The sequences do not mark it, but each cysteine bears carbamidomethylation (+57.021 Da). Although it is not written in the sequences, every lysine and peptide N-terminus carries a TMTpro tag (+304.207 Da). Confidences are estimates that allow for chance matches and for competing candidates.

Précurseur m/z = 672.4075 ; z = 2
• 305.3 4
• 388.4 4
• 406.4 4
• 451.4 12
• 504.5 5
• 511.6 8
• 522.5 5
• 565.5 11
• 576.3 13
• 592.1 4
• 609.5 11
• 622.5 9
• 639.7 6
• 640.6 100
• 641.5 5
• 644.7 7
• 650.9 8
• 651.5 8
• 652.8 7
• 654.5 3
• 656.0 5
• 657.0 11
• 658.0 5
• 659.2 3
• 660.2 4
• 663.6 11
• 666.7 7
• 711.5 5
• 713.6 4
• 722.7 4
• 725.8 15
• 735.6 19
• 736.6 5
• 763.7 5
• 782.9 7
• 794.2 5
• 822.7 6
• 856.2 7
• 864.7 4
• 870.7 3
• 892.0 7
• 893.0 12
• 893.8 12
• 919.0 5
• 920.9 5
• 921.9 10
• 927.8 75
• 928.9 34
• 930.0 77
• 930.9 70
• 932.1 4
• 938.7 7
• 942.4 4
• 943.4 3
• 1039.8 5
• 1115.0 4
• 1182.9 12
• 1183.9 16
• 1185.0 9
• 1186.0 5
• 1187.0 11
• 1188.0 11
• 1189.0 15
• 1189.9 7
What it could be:
* TSEISAK, 0.90
Monoisotopic mass: 1342.7953 Da | Precursor mass error: +3.8 ppm | Share of listed intensity explained: 12% | Cleavages seen: 5 of 6 | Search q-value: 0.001 | Protein's organism: Homo sapiens | Neutral mass: 1342.800 Da
Ions assigned:
• 305.3 4 = unknown
• 388.4 4 = unknown
• 406.4 4 = b1+
• 451.4 12 = y1+
• 504.5 5 = y2-H2O+
• 511.6 8 = unknown
• 522.5 5 = y2+
• 565.5 11 = unknown
• 576.3 13 = unknown
• 592.1 4 = unknown
• 609.5 11 = y3+
• 622.5 9 = b3+
• 639.7 6 = unknown
• 640.6 100 = unknown
• 641.5 5 = unknown
• 644.7 7 = unknown
• 650.9 8 = unknown
• 651.5 8 = unknown
• 652.8 7 = unknown
• 654.5 3 = unknown
• 656.0 5 = unknown
• 657.0 11 = unknown
• 658.0 5 = unknown
• 659.2 3 = unknown
• 660.2 4 = unknown
• 663.6 11 = precursor-H2O++
• 666.7 7 = unknown
• 711.5 5 = unknown
• 713.6 4 = unknown
• 722.7 4 = y4+
• 725.8 15 = unknown
• 735.6 19 = b4+
• 736.6 5 = b4+ isotope
• 763.7 5 = unknown
• 782.9 7 = unknown
• 794.2 5 = unknown
• 822.7 6 = b5+
• 856.2 7 = unknown
• 864.7 4 = unknown
• 870.7 3 = unknown
• 892.0 7 = unknown
• 893.0 12 = unknown
• 893.8 12 = unknown
• 919.0 5 = unknown
• 920.9 5 = unknown
• 921.9 10 = unknown
• 927.8 75 = unknown
• 928.9 34 = unknown
• 930.0 77 = unknown
• 930.9 70 = unknown
• 932.1 4 = unknown
• 938.7 7 = y6+
• 942.4 4 = unknown
• 943.4 3 = unknown
• 1039.8 5 = unknown
• 1115.0 4 = unknown
• 1182.9 12 = unknown
• 1183.9 16 = unknown
• 1185.0 9 = unknown
• 1186.0 5 = unknown
• 1187.0 11 = unknown
• 1188.0 11 = unknown
• 1189.0 15 = unknown
• 1189.9 7 = unknown

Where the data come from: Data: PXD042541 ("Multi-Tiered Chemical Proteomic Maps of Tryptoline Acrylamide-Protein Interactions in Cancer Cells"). Sample: Homo sapiens. Recorded for this sample: strain: Ramos; material: cells. Proteins were subjected to digestion with trypsin. The fragmentation method was CID. Fragment tolerance: 0.5 m/z.